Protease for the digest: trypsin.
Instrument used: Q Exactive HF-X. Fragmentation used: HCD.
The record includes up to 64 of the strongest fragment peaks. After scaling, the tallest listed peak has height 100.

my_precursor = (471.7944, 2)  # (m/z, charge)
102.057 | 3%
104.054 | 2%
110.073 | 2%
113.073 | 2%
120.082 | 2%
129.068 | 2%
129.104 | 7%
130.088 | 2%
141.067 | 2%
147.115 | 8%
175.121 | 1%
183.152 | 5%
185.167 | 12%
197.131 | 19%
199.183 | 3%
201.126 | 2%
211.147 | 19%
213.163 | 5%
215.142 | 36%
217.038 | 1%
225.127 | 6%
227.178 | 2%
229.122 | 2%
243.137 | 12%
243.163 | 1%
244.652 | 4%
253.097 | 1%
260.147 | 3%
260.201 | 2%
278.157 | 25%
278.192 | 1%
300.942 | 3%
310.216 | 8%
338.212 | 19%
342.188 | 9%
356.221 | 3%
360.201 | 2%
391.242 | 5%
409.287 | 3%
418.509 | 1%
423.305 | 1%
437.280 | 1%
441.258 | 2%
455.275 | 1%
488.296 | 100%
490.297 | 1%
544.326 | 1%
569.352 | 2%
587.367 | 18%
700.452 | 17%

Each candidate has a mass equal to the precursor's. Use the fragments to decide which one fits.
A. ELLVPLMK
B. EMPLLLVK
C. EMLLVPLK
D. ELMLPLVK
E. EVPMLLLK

Choose A, ELLVPLMK.

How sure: 0.99
Assignments: 147.115 y1 | 278.157 y2 | 391.242 y3 | 488.296 y4 | 244.652 y4^2+ | 587.367 y5 | 700.452 y6 | 243.137 b2 | 356.221 b3 | 129.104 y1-H2O | 130.088 y1-NH3 | 260.147 y2-H2O | 225.127 b2-H2O | 338.212 b3-H2O | 437.280 b4-H2O | 102.057 a1 | 215.142 a2 | 183.152 int. PL-CO | 185.167 int. LV-CO | 197.131 int. VP | 199.183 int. LL-CO | 211.147 int. PL | 213.163 int. LV | 227.178 int. LL | 310.216 int. LVP | 342.188 int. PLM | 423.305 int. LLVP | 441.258 int. VPLM | 104.054 immonium M